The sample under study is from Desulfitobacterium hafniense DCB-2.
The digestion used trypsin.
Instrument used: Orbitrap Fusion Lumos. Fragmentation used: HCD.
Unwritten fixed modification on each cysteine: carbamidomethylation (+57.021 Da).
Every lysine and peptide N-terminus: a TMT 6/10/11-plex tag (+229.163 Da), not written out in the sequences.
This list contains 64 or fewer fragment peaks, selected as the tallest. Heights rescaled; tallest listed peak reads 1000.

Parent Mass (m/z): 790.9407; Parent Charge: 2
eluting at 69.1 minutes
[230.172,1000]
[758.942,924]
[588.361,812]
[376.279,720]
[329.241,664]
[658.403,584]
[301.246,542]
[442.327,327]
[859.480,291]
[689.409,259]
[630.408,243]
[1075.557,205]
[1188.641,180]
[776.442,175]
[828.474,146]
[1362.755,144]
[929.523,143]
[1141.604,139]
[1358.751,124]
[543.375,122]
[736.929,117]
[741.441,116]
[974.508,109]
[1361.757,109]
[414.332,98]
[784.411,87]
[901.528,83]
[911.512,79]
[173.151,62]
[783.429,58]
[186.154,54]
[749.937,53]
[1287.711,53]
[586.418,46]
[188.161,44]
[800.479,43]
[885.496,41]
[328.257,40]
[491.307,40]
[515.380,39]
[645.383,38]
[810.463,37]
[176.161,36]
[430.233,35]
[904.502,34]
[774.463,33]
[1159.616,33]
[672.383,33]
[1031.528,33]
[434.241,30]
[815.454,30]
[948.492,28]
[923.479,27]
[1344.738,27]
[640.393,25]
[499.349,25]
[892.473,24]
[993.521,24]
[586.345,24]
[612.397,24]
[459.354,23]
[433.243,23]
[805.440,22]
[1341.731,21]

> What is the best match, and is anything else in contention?
VITDM(ox)STPDK, 99%

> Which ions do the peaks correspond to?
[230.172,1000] tag ion
[758.942,924] p-CH4SO²⁺
[588.361,812] y3
[376.279,720] y1
[329.241,664] b1
[658.403,584] b4
[301.246,542] a1
[442.327,327] b2
[859.480,291] y6-CH4SO
[689.409,259] y4
[630.408,243] a4
[1075.557,205] y8-CH4SO
[1188.641,180] y9-CH4SO
[776.442,175] y5
[828.474,146] b6-CH4SO
[1362.755,144] ?
[929.523,143] b7-CH4SO
[1141.604,139] b9-CH4SO
[1358.751,124] ?
[543.375,122] b3
[736.929,117] ?
[741.441,116] b5-CH4SO
[974.508,109] y7-CH4SO
[1361.757,109] ?
[414.332,98] a2
[784.411,87] ?
[901.528,83] ?
[911.512,79] ?
[173.151,62] ?
[783.429,58] ?
[186.154,54] ?
[749.937,53] ?
[1287.711,53] ?
[586.418,46] ?
[188.161,44] ?
[800.479,43] ?
[885.496,41] ?
[328.257,40] ?
[491.307,40] y2
[515.380,39] a3
[645.383,38] ?
[810.463,37] ?
[176.161,36] ?
[430.233,35] ?
[904.502,34] ?
[774.463,33] ?
[1159.616,33] ?
[672.383,33] y4-NH3
[1031.528,33] ?
[434.241,30] ?
[815.454,30] ?
[948.492,28] ?
[923.479,27] y6
[1344.738,27] ?
[640.393,25] b4-H2O
[499.349,25] ?
[892.473,24] b6
[993.521,24] b7
[586.345,24] ?
[612.397,24] ?
[459.354,23] ?
[433.243,23] ?
[805.440,22] b5
[1341.731,21] ?

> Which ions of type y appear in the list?
y1, y2, y3, y4, y5 and y6.

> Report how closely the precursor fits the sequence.
Error in ppm: +8.6 (calculated m/z 790.9339).

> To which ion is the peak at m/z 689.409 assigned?
The ion y4 accounts for m/z 689.409: the last 4 residues (TPDK), charge 1+.

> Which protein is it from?
ABC transporter substrate-binding protein (Dhaf_1947, B8FR72), residues 131 to 140.